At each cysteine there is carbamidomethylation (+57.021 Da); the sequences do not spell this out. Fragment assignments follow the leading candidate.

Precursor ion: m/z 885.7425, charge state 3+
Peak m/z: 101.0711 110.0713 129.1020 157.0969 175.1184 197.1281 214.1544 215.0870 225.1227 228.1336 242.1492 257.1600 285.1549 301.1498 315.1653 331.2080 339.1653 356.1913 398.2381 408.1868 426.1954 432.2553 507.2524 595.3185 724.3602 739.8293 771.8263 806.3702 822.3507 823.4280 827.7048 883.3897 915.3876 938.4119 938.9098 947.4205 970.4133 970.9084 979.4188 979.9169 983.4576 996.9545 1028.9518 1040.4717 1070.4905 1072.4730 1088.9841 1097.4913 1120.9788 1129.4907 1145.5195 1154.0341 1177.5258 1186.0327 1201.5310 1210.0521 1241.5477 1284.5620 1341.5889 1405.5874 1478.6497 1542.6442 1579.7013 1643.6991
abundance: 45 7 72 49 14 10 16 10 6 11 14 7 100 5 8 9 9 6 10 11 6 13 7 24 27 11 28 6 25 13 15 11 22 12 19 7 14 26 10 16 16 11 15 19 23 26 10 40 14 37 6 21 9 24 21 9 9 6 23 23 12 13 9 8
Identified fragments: 101.0711 = imm. Q, 110.0713 = imm. H, 129.1020 = a2, 157.0969 = b2, 175.1184 = y1, 214.1544 = QL-CO internal, 228.1336 = VQ internal, 242.1492 = QL internal, 257.1600 = a3, 285.1549 = b3, 301.1498 = NSV internal, 315.1653 = LNS internal, 331.2080 = y3, 356.1913 = QLN internal, 398.2381 = b4, 432.2553 = y4, 595.3185 = y5, 724.3602 = y6, 739.8293 = y13-CH4SO 2+, 771.8263 = y13 2+, 822.3507 = y14 2+, 823.4280 = y7, 883.3897 = y15-CH4SO 2+, 915.3876 = y15 2+, 947.4205 = y16-CH4SO 2+, 970.4133 = y16-H2O 2+, 970.9084 = y16-NH3 2+, 979.4188 = y16 2+, 979.9169 = y16 2+ isotope, 983.4576 = y8, 996.9545 = y17-CH4SO 2+, 1028.9518 = y17 2+, 1040.4717 = y18-CH4SO 2+, 1070.4905 = y9, 1072.4730 = y18 2+, 1097.4913 = y19-CH4SO 2+, 1120.9788 = y19-NH3 2+, 1129.4907 = y19 2+, 1154.0341 = y20-CH4SO 2+, 1177.5258 = y20-NH3 2+, 1186.0327 = y20 2+, 1201.5310 = y10, 1241.5477 = y21-NH3 2+, 1284.5620 = y11-CH4SO, 1341.5889 = y12-CH4SO, 1405.5874 = y12, 1478.6497 = y13-CH4SO, 1542.6442 = y13, 1579.7013 = y14-CH4SO, 1643.6991 = y14
Best hit: GVQLNSVQWTHGM(+15.99)MSCVEYTGVR
Confidence: good, 95%
Modified residues: oxidation on M13
Formula: C112H175N33O36S3
Precursor mass error: +0.6 ppm
Explained intensity: 88%
Backbone bonds with an ion: 19 of 22
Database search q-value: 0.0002
Neutral mass: 2654.206 Da
Order not fixed by the main ion series: G1-V2, G12-M13, G21-V22

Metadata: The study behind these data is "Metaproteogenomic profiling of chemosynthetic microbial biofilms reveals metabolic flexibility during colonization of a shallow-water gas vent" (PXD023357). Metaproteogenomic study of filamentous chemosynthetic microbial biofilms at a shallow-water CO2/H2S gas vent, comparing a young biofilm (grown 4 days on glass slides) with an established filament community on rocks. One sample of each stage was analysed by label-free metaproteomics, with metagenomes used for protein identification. Experimental condition: organism: microbial mat metagenome (Epsilon- and Gammaproteobacteria); material: filamentous microbial biofilm; setting: shallow-water marine gas vent, about 3 m depth; extract: total protein, Laemmli buffer and urea, in-gel trypsin digest; method: label-free nanoLC-MS/MS, C18, Q Exactive HF, data-dependent acquisition. Enzyme: trypsin.